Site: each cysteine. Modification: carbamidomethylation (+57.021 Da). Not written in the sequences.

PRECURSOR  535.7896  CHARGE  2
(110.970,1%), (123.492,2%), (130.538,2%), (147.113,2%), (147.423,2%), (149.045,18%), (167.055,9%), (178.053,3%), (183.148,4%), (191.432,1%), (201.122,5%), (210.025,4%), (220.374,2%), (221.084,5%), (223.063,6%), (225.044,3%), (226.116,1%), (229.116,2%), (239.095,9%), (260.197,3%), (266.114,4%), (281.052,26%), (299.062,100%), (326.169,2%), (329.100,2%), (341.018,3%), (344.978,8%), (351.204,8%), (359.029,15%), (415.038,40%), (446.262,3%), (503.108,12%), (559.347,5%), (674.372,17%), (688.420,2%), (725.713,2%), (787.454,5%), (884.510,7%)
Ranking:
1. EGPIDLGEIK: probable, 90%
Precursor mass error: -0.8 ppm
Share of listed intensity explained: 13%
Cleavages seen: 7 of 9
Observed mass: 1069.565 Da
Peaks accounted for:
mz,ion
674.372,y6
884.510,y8
559.347,y5
787.454,y7
266.114,b3-H2O
446.262,y4
260.197,y2
147.113,y1

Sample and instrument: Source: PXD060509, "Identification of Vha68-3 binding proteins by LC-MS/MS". Sample source (organism): Drosophila melanogaster. Recorded for this sample: strain: S2 cell line; material: cells; extract: anti-HA immunoprecipitate, in-gel digest. The digestion used trypsin. The instrument used was Orbitrap Fusion Lumos. Charge deconvolution was applied to those fragments whose charge was readable.